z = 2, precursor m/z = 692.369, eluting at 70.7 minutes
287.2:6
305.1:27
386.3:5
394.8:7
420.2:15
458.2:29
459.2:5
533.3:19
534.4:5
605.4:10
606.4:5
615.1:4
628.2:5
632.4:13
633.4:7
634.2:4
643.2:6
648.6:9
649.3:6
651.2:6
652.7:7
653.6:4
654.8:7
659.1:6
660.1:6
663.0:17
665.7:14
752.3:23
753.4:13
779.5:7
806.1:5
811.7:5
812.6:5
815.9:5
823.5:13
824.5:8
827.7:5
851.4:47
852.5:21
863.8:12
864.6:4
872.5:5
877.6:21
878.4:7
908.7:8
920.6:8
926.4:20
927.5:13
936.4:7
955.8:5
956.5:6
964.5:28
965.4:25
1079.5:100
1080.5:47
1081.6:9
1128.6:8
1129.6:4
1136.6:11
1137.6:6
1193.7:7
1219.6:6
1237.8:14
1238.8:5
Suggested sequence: VRSDFFVLDGTK
How sure: secure
Alternative assignments: none in contention
PTMs: none
Molecular formula: C63H98N16O19
Intensity explained: 65%
Bonds covered: 9 of 11
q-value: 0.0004
Source protein: FMN-dependent NADH:quinone oxidoreductase (azoR, Q600K1)
Position in protein: 163-174
Order taken from the database: V1-R2, S3-D4
Assigned peaks: 1079.5 is b9+, 851.4 is b7+, 1080.5 is b9+ isotope, 458.2 is b4+, 964.5 is b8+, 305.1 is y3+, 752.3 is b6+, 852.5 is b7+ isotope, 926.4 is y8+, 533.3 is y5+, 420.2 is y4+, 1237.8 is b11+, 753.4 is b6+ isotope, 823.5 is a7+, 927.5 is y8+ isotope, 632.4 is y6+, 1136.6 is b10+, 605.4 is b5+, 1128.6 is y10+, 779.5 is y7+, 287.2 is y3-H2O+, 1137.6 is b10+ isotope, 1219.6 is b11-H2O+, 534.4 is y5+ isotope, 1238.8 is b11+ isotope, 459.2 is b4+ isotope, 1129.6 is y10+ isotope

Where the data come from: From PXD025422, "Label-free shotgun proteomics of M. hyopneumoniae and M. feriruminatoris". Species in the dataset: Mesomycoplasma hyopneumoniae 232 and Mycoplasma feriruminatoris. The sample: strain: 232; material: cells; medium: Hayflick medium without glucose with 0.5% sodium pyruvate; time: 48 h growth. For digestion, trypsin was used. The instrument was LTQ Orbitrap Velos, and the fragmentation method was CID. MS2 resolution: low (0.5 m/z tolerance).